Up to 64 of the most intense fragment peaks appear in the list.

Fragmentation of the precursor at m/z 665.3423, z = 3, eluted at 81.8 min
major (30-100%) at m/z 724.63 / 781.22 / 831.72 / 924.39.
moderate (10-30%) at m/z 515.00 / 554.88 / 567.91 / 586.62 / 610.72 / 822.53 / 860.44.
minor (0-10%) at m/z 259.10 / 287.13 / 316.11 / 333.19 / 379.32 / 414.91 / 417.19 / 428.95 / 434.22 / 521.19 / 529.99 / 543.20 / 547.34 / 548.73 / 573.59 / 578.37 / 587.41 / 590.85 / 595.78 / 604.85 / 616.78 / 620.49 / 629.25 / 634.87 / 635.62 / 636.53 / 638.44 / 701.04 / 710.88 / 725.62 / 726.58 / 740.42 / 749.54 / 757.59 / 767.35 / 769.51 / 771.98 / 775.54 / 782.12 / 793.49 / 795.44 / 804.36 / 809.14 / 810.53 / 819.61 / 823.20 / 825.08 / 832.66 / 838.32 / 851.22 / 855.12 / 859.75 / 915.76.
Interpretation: RRTIVMVGDGSFQLTGQE
How sure: firm
Modifications: none
Elemental formula: C84H140N26O28S
Precursor mass error: -0.0 ppm
Matched intensity: 63%
Cleavages seen: 9 of 17
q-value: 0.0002
Source protein: Probable pyruvate decarboxylase Pdc101 (pdc101, Q92345)
Position in protein: 438-455
Species: Schizosaccharomyces pombe
Neutral mass: 1993.005 Da
Order taken from the database: R1-M6, G8-D9, G10-S11, F12-Q13
Fragment assignments: 333.19 is y3, 428.95 is b7^2+, 434.22 is y4, 515.00 is b9^2+, 547.34 is y5, 554.88 is b15^3+, 586.62 is b11^2+, 724.63 is b13^2+, 757.59 is b6, 781.22 is b14^2+, 822.53 is y7 or b15-H2O^2+, 831.72 is b15^2+, 860.44 is b16^2+, 924.39 is b17^2+

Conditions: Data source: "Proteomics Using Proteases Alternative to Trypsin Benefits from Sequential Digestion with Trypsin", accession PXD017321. This one is from Schizosaccharomyces pombe OY26. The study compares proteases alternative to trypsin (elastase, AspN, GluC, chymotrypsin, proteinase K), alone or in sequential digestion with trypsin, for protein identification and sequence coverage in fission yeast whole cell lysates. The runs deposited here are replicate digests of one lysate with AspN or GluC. The sample: strain: oy26; material: whole cell lysate; extract: in-gel digest with GluC. Enzyme used for proteolysis: Glu-C. MS/MS on LTQ Orbitrap Elite, fragmentation by CID. Low-resolution MS/MS; allow 0.5 m/z on fragment masses.